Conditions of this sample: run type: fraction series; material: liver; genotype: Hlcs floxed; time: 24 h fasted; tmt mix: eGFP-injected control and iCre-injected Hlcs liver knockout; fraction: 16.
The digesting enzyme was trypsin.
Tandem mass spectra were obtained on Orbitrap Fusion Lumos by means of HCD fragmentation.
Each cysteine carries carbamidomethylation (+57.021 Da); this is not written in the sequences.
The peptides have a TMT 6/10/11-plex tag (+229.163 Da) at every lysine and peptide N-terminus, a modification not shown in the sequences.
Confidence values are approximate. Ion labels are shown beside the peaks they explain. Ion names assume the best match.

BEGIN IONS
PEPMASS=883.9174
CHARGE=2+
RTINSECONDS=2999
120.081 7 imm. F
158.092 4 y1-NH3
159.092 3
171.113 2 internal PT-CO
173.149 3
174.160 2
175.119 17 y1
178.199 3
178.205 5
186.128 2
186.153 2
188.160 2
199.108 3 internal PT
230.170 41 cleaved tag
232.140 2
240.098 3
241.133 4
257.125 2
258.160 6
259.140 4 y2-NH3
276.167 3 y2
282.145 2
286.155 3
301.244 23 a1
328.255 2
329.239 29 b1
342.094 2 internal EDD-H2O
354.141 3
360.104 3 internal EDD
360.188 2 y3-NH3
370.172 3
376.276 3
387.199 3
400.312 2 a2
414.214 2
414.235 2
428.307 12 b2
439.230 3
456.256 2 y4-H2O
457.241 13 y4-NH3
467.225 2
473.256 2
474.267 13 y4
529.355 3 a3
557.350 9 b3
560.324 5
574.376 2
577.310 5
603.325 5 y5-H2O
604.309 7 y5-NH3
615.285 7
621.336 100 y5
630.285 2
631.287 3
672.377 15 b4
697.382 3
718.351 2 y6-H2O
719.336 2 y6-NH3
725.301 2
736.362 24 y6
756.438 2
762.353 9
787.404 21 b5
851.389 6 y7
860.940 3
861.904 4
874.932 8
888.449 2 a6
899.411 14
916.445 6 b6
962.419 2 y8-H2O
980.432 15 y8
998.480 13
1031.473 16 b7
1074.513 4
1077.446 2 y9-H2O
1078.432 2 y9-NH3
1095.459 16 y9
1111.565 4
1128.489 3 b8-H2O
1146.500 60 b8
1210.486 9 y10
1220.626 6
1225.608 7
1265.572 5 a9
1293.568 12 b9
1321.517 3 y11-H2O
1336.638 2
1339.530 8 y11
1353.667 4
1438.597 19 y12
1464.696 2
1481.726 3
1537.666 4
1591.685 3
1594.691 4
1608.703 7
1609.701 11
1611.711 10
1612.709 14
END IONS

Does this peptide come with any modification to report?
No, there is none to report.

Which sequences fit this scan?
{"VVEDDEDDFPTTR": "99%"}

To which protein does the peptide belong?
Ceramide transfer protein (Cert1, Q9EQG9), residues 199 to 211.

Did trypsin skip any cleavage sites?
None.

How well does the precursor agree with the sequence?
m/z calculated: 883.9177. Resulting error: -0.4 ppm.

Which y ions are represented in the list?
y1, y2, y4, y5, y6, y7, y8, y9, y10, y11 and y12.